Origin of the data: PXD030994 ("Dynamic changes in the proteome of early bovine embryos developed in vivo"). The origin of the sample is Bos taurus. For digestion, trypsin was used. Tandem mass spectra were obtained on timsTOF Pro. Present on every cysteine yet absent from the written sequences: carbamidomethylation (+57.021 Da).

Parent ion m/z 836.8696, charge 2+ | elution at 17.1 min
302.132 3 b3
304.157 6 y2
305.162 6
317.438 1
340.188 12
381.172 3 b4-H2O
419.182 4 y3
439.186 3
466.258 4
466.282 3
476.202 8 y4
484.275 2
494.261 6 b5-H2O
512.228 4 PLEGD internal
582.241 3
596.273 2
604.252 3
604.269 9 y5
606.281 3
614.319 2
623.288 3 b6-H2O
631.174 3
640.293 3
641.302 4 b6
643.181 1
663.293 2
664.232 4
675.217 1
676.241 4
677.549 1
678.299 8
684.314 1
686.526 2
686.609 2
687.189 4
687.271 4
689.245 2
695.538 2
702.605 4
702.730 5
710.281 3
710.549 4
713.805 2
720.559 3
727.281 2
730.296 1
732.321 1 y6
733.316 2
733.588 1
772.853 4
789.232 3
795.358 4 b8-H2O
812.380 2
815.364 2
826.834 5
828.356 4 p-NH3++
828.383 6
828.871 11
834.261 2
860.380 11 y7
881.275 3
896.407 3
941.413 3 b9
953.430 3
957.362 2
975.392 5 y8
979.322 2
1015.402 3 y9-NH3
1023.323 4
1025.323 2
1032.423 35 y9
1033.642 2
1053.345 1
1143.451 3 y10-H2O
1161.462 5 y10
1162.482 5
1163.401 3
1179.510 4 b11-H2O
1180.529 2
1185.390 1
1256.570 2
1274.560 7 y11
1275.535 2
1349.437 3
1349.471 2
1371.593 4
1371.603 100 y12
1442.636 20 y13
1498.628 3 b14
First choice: ETAPLEGDQQQGDER (99%)
PTMs: none | Chemical formula: C66H105N21O30 | Monoisotopic mass: 1671.7336 Da | Protein match: Y-box binding protein 2 (YBX2, A0A3Q1LU70) | Observed mass: 1671.725 Da